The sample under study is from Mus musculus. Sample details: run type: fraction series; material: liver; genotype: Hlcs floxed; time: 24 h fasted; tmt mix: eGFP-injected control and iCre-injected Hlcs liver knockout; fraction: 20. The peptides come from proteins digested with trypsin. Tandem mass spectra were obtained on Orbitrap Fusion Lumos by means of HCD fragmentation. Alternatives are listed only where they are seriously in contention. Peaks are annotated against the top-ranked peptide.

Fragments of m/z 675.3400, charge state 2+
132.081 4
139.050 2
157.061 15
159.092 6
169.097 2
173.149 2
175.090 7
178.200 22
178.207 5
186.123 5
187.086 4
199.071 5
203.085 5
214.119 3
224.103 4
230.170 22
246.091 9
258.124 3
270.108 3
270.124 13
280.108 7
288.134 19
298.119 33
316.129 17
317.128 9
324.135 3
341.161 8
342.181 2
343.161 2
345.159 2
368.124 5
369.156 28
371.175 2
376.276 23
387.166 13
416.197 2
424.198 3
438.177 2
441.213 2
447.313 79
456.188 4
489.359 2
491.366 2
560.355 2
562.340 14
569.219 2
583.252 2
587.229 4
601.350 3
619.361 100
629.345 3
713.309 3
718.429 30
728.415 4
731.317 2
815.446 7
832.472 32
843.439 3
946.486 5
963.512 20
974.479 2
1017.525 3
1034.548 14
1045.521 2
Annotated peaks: W immonium = 159.092, int AM-CO = 175.090, int NV-CO = 186.123, int AM = 203.085, int NV = 214.119, tag ion = 230.170, int MN = 246.091, int WA = 258.124, a2 = 288.134, b2-H2O = 298.119, b2 = 316.129, int AMN = 317.128, int VGDA = 343.161, int MNV = 345.159, b3-H2O = 369.156, y1 = 376.276, b3 = 387.166, int AMNV = 416.197, y2 = 447.313, y3 = 562.340, y4-H2O = 601.350, y4 = 619.361, b6-H2O = 713.309, y5 = 718.429, b6 = 731.317, y6-NH3 = 815.446, y6 = 832.472, y7-NH3 = 946.486, y7 = 963.512, y8-NH3 = 1017.525, y8 = 1034.548
Best match: EWAMNVGDAK[TMT6plex]
Match confidence: 99%
Precursor error: +0.5 ppm; Bond coverage: 8 of 9; From protein: Catechol O-methyltransferase (Comt, O88587); Location: 80-89